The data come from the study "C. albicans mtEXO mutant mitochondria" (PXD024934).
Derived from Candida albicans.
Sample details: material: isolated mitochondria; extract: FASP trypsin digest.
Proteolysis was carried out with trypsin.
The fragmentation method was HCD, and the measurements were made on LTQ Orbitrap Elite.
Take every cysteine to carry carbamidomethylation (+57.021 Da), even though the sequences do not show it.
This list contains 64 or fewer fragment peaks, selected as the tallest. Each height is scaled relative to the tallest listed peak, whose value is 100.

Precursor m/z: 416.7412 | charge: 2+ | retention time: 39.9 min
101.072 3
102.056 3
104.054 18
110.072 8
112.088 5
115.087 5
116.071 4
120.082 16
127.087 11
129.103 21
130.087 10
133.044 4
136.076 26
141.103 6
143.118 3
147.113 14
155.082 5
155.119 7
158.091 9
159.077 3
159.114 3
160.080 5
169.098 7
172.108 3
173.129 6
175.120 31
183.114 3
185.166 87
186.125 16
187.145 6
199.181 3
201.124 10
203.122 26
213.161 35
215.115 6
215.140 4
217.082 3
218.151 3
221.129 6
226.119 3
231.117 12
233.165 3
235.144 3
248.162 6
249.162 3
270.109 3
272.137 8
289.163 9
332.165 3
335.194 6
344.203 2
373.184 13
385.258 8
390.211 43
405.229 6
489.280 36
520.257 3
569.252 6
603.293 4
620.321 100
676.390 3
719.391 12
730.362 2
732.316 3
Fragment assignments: 620.321 y6, 185.166 a2, 390.211 y4, 489.280 y5, 213.161 b2, 175.120 y1, 203.122 int VM-28, 104.054 Imm-M, 373.184 y4-17, 231.117 int VM, 719.391 y7, 201.124 int VT, 158.091 y1-17, 289.163 y3, 272.137 y3-17, 173.129 int VT-28, 215.115 y2-17, 112.088 Imm-R-17, 603.293 y6-17, 159.077 int TG, 183.114 int VT-18, 332.165 int MVT, 344.203 b3
Leading candidate: LVMVTGGR, 0.99
Elemental formula: C35H65N11O10S
Calculated monoisotopic mass: 831.4637 Da
Explained intensity: 65%
Backbone bonds with an ion: 6 of 7
Neutral mass: 831.468 Da
Residues the ladder does not order: none